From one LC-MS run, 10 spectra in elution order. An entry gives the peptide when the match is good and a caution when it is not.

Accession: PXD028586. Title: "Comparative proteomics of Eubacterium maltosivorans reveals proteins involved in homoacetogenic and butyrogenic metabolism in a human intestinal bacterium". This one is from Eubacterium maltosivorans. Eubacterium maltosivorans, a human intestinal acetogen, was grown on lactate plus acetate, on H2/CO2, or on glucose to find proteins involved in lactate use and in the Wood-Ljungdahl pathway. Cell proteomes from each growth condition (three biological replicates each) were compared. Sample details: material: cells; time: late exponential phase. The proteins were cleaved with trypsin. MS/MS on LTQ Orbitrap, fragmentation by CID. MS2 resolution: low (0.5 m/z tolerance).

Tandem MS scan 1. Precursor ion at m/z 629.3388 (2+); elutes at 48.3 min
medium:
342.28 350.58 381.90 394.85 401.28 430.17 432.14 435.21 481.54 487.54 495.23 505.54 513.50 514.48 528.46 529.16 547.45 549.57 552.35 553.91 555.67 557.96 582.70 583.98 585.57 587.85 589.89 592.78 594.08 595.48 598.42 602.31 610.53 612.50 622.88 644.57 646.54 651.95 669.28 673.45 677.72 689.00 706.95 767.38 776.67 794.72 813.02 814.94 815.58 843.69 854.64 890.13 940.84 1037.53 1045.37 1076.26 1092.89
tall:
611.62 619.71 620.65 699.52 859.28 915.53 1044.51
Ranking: not identified
Observed mass: 1256.663 Da

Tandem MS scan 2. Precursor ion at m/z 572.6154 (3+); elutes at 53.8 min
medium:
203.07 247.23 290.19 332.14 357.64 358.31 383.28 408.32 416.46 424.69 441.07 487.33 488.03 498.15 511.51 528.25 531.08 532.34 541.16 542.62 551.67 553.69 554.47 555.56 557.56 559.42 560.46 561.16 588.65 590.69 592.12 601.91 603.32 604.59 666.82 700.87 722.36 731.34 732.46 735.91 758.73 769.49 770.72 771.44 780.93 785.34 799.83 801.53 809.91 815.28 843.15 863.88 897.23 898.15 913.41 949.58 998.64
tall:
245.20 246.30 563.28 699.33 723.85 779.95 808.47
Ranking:
- VGLNEEEAAAQ[Deamidated]GYHVK: likely
- VGLNEEEAAAQGYHVK isolated at M+1: unlikely
- VGLN[Deamidated]EEEAAAQGYHVK: unlikely
Observed mass: 1714.824 Da
Fragment assignments (first sequence): y2 = 246.30 | y3 = 383.28 | y5 = 603.32 | y6 = 732.46 | y12++ = 666.82 | y13++ = 723.85 | b7 = 771.44 | b9 = 913.41 | b11++ = 557.56 | b14++ = 735.91 | b15++ or y7-H2O = 785.34

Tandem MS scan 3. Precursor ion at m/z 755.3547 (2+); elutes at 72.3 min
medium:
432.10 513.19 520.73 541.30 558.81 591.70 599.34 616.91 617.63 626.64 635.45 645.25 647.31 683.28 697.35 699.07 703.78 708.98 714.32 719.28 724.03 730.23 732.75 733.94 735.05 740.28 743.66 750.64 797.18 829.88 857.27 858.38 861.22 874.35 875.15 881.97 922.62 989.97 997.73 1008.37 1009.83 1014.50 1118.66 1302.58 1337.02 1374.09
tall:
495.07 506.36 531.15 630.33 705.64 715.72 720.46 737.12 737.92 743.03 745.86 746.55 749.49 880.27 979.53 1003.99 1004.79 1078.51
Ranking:
- N[Deamidated]ASSAVVMNEPSFR: probable
Cleavages seen: 6 of 13 | Observed mass: 1508.695 Da
Fragment assignments: y4 = 506.36 | y5 = 635.45 | y6 = 749.49 | y7 = 880.27 | y8 = 979.53 | y9 = 1078.51 | b5 = 432.10 | b6 = 531.15 | b7 = 630.33 | b6-H2O = 513.19 | b9-NH3 = 858.38 | p-H2O++ = 746.55 | y6 isotope = 750.64

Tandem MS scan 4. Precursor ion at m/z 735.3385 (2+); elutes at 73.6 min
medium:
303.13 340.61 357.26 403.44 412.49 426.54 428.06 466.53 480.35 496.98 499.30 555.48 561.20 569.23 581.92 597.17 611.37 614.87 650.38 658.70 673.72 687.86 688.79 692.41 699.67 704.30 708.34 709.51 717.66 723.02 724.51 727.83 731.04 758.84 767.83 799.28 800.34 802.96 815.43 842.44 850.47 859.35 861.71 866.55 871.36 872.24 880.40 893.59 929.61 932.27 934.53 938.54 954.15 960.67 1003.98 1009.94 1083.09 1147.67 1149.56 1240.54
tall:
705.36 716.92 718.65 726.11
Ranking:
- EGISQIDEMYQR isolated at M+1: possible
- EGISQ[Deamidated]IDEMYQR: unlikely
A deamidated peptide is hard to tell from a heavier isotope of the unmodified one.
Observed mass: 1468.662 Da (M+1 peak)
Fragment assignments (first sequence): y2 = 303.13 | y4 = 597.17 | y7 = 954.15 | b8 = 872.24 | b5-H2O = 496.98

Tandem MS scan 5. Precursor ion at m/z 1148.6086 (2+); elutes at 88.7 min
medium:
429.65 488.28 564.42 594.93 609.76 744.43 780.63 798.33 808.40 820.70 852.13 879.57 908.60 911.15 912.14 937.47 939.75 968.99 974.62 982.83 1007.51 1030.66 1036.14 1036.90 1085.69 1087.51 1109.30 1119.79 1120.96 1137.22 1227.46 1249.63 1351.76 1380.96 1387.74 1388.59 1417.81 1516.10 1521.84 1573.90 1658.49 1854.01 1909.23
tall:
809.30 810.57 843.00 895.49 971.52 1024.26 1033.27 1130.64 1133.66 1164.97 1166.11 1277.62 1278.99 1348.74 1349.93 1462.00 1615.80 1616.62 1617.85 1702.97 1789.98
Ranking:
- VMTSSSSPGIALKQEGIGYITR isolated at M+1: confident
Cleavages seen: 10 of 21 | Observed mass: 2295.203 Da (M+1 peak)
Fragment assignments: y8 = 908.60 | y11 = 1277.62 | y12 = 1348.74 | y13 = 1462.00 | y15 = 1615.80 | y15++ = 808.40 | y16 = 1702.97 | y16++ = 852.13 | y17 = 1789.98 | y17++ = 895.49 | y19++ = 982.83 | y20++ = 1033.27 | b14 = 1387.74 | b16 = 1573.90 | b5-H2O = 488.28

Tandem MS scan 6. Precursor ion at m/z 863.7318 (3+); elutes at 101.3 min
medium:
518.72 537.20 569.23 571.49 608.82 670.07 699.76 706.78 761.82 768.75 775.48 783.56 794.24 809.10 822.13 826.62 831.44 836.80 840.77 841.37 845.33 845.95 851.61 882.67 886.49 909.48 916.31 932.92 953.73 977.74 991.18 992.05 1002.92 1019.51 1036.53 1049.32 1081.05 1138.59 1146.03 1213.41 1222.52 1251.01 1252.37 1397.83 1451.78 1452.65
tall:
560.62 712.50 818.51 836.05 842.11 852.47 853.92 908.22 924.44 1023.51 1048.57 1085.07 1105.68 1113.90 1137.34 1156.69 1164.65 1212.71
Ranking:
- AQIHNIMDNVDSITQNADDMTNK isolated at M+1: probable
Cleavages seen: 11 of 22 | Observed mass: 2588.174 Da (M+1 peak)
Fragment assignments: y7 = 794.24 | y8 = 908.22 | y9 = 1036.53 | y10 = 1137.34 | y13 = 1452.65 | y20++ = 1138.59 | b12++ = 670.07 | b13 = 1451.78 | b15++ = 840.77 | b18++ = 991.18 | b19++ = 1048.57 | b20++ = 1113.90 | b21++ = 1164.65 | b17-H2O++ = 924.44 | b22-H2O++ = 1212.71 | y10++ or b10++ = 569.23 | b9-H2O or y9-NH3 = 1019.51

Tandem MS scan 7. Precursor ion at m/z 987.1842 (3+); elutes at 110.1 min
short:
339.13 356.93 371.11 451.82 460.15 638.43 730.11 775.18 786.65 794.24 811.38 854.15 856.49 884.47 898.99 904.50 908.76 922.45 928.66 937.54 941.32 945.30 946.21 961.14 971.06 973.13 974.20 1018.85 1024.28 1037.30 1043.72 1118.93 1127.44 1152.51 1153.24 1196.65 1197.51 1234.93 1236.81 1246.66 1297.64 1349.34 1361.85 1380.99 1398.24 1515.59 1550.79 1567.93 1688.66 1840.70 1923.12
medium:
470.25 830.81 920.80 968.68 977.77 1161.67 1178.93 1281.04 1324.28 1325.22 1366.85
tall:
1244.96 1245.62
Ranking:
- VVISAPAGNDLPTIVYGVNEETLTKDDK isolated at M+1: unlikely
- VVISAPAGNDLPTIVYGVN[Deamidated]EETLTKDDK: unlikely
- VVISAPAGN[Deamidated]DLPTIVYGVNEETLTKDDK: unlikely
Observed mass: 2958.531 Da (M+1 peak)
Fragment assignments (first sequence): y23++ = 1244.96 | y23+++ = 830.81 | y25++ = 1324.28 | y26++ = 1380.99 | y26+++ = 920.80 | b5 = 470.25 | b7 = 638.43 | b19++ = 941.32

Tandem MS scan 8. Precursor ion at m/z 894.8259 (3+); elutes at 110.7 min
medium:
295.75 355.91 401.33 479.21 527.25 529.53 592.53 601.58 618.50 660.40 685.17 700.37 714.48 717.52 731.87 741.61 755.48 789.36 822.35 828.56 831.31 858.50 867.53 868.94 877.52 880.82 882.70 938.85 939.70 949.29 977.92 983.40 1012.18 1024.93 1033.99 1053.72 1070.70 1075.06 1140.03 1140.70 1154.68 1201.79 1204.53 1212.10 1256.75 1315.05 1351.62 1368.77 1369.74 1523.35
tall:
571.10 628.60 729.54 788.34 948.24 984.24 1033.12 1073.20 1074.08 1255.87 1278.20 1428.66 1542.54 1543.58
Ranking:
- KFENVVAPGGAMIIN[Deamidated]ANLISLKPER: likely
- KFENVVAPGGAMIINAN[Deamidated]LISLKPER: unlikely
Localization is not certain.
Observed mass: 2681.456 Da
Fragment assignments (first sequence): y3 = 401.33 | y4 = 529.53 | y6 = 729.54 | y10 = 1140.70 | y10++ = 571.10 | y11 = 1255.87 | y11++ = 628.60 | y12 = 1368.77 | y12++ = 685.17 | y13++ = 741.61 | y18++ = 948.24 | y20++ = 1033.12 | y22++ = 1140.03 | y23++ = 1204.53 | b5 = 618.50 | b6 = 717.52 | b7 = 788.34 | b11 = 1070.70 | b12 = 1201.79 | b12++ = 601.58 | b14++ = 714.48 | b19++ = 977.92 | b8-H2O = 867.53 | b11-NH3 = 1053.72 | b12-H2O++ = 592.53 | b20-H2O++ = 1012.18 | b7 isotope = 789.36 | y11 isotope = 1256.75 | y12 isotope = 1369.74

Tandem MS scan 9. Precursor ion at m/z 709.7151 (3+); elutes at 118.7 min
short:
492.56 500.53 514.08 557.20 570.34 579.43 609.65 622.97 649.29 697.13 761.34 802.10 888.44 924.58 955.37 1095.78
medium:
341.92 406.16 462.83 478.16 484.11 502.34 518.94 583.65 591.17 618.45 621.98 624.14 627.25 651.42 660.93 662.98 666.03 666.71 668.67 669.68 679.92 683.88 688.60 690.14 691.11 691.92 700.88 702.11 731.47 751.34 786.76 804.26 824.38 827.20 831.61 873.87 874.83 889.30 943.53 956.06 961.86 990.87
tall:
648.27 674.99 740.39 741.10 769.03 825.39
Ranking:
- KTDEEAHELLSLLGLPYAK: confident
Cleavages seen: 7 of 18 | Observed mass: 2126.123 Da
Fragment assignments: y4 = 478.16 | y6 = 648.27 | b7++ = 406.16 | b11++ = 627.25 | b12++ = 683.88 | b13++ = 740.39 | b14++ = 769.03 | b15++ = 825.39 | b16++ = 873.87 | b11-H2O++ = 618.45 | b12-H2O++ = 674.99 | y6 isotope = 649.29

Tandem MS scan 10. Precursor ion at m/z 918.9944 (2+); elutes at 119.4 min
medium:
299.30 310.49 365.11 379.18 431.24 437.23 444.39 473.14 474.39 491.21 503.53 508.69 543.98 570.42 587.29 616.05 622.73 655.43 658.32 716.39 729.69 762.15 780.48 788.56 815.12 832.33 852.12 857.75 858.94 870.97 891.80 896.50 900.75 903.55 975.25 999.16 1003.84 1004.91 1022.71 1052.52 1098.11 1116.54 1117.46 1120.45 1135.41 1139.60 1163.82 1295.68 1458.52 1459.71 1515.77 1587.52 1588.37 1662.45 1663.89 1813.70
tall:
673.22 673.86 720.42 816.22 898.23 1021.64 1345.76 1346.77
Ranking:
- TFELPGAVTSLPVFETK isolated at M+1: confident
Cleavages seen: 5 of 16 | Observed mass: 1835.974 Da (M+1 peak)
Fragment assignments: y6 = 720.42 | y9 = 1021.64 | y13 = 1345.76 | y13++ = 673.22 | b4 = 491.21 | b7 = 716.39 | b11 = 1116.54 | b14 = 1459.71 | y8-NH3 = 903.55 | y11-H2O++ = 587.29 | y12-H2O++ = 616.05 | b4-H2O = 473.14 | b5-H2O = 570.42 | b13-NH3 = 1295.68 | y9 isotope = 1022.71 | y13 isotope = 1346.77